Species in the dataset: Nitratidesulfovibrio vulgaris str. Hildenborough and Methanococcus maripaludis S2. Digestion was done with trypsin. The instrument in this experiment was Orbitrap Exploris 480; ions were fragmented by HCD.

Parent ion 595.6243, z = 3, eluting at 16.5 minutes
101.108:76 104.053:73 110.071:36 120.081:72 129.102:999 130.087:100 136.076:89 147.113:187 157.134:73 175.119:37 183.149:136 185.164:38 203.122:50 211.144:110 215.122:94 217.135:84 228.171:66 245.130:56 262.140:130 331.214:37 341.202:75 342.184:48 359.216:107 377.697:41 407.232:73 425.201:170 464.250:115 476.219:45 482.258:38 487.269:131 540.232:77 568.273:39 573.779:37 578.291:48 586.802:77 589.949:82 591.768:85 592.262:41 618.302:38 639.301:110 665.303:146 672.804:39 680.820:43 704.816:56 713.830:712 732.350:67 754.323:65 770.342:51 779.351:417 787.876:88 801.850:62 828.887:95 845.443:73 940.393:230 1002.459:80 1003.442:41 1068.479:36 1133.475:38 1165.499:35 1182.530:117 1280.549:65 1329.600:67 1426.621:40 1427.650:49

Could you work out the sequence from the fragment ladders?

Precursor m/z 595.6243 at 3+ works out to 1783.851 Da neutral mass.

Reading the y ions from the C-terminus, with water plus a proton (19.018) as the start:
y1 147.113: +128.095 = K
y2 262.140: +115.027 = D
y3 425.201: +163.061 = Y
y4 540.232: +115.031 = D
y5 639.301: +99.069 = V
y6 754.323: +115.022 = D
y? 940.393: +186.070 = a gap consistent with W, or A + D, or E + G
y? 1068.479: +128.086 = K
y? 1182.530: +114.051 = perhaps N, or G + G
y? 1329.600: +147.070 = F
Beyond the last y ion, up to the whole peptide (MH+): 455.26 = an unread stretch

b series | from N-terminus | start H+ (1.007):
b2 228.171: +227.164 = a gap consistent with K + V
b3 359.216: +131.045 = M

The complement of y 1329.600 lies 97.05 from b 359.216: P

The steps fix {227.164}MPF{114.051}K{186.070}DVDYDK, where a mass stands for residues that they leave open.

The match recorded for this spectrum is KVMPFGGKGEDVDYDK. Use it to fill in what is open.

Gap 227.164 -> KV (227.163)
Gap 114.051 -> GG (114.043)
Gap 186.070 -> GE (186.064)
The peptide's calculated mass is 1783.845 Da.

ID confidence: 99%
Peak annotations: 147.113 -> y1; 262.140 -> y2; 425.201 -> y3; 540.232 -> y4; 639.301 -> y5; 754.323 -> y6; 940.393 -> y8; 1068.479 -> y9; 1182.530 -> y11; 591.768 -> y11++; 1329.600 -> y12; 665.303 -> y12++; 713.830 -> y13++; 476.219 -> y13+++; 779.351 -> y14++; 828.887 -> y15++; 228.171 -> b2; 359.216 -> b3; 573.779 -> b11++; 129.102 -> y1-H2O; 130.087 -> y1-NH3; 1165.499 -> y11-NH3; 704.816 -> y13-H2O++; 770.342 -> y14-H2O++; 211.144 -> b2-NH3; 341.202 -> b3-H2O; 342.184 -> b3-NH3; 101.108 -> a1; 331.214 -> a3; 589.949 -> precursor-NH3+++; 217.135 -> PF-CO internal; 245.130 -> PF internal; 487.269 -> PFGGK internal; 104.053 -> immonium M; 120.081 -> immonium F; 136.076 -> immonium Y